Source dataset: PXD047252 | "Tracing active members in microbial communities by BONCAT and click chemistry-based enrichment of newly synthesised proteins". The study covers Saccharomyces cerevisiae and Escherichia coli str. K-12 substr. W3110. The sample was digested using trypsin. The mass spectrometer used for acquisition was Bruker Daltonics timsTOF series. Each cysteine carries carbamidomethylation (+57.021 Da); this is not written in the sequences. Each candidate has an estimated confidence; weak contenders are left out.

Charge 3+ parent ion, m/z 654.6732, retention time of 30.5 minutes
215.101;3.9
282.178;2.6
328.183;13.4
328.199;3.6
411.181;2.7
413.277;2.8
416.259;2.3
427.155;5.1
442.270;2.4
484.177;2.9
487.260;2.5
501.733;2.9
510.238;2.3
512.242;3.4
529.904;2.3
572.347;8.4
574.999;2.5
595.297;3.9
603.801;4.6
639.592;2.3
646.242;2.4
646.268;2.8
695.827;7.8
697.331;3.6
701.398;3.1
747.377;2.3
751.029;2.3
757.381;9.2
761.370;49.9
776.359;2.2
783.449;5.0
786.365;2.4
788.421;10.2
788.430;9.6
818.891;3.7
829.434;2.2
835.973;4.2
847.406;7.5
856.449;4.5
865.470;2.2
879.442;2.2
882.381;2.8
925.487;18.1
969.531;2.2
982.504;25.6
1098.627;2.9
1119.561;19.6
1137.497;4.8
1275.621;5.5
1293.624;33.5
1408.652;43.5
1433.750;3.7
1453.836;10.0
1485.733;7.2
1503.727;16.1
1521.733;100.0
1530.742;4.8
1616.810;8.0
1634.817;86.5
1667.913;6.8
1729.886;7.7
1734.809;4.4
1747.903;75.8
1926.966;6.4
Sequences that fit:
1. DVLLIDSSHGHSEGVLQR - very high, 99%
Mods: none
Calculated monoisotopic mass: 1960.9967 Da
Error: +0.6 ppm
Matched intensity: 77%
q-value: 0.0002
Protein match: Inosine-5'-monophosphate dehydrogenase (guaB, P0ADG8)
Location: 243-260
Neutral mass: 1960.998 Da
Specificity: one end was not made by the enzyme
Residues the ladder does not order: D1-V2, G14-V15, L16-R18
Fragment annotation:
y3 416.259
y5 572.347
y6 701.398
y7 788.430
y8 925.487
y9 982.504
y10 1119.561
y11^2 603.801
y12 1293.624
y13 1408.652
y14 1521.733
y14^2 761.370
y15 1634.817
y16 1747.903
b2 215.101
b3 328.183
b13^2 695.827
y12-H2O 1275.621
y14-H2O 1503.727
y15-H2O 1616.810
y16-H2O 1729.886
int DSSH 427.155